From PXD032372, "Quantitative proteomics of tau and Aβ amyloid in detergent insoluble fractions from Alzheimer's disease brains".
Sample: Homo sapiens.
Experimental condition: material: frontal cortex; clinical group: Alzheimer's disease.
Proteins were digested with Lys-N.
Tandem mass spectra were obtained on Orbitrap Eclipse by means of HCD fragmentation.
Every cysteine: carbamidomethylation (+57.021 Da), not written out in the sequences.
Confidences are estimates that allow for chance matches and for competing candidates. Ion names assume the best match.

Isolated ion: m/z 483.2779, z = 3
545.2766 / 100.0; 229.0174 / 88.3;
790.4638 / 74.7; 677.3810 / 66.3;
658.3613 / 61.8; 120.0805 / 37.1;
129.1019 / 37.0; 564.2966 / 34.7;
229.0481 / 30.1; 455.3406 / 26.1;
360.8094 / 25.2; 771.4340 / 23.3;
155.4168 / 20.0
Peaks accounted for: 545.2766 y5 | 658.3613 y6 +I | 771.4340 y7 +L | 564.2966 b4 | 677.3810 b5 +I | 790.4638 b6 +L | 120.0805 imm F
First choice: M(+15.99)IRFILIQNRAG (prob. 90%)
Modified residues: oxidation on M1
Elemental formula: C64H110N20O16S
Calculated monoisotopic mass: 1446.8129 Da
Precursor mass error: -0.7 ppm
Intensity explained: 64%
Bond coverage: 4 of 11
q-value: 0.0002
Taxon: Homo sapiens
Precursor neutral mass: 1446.812 Da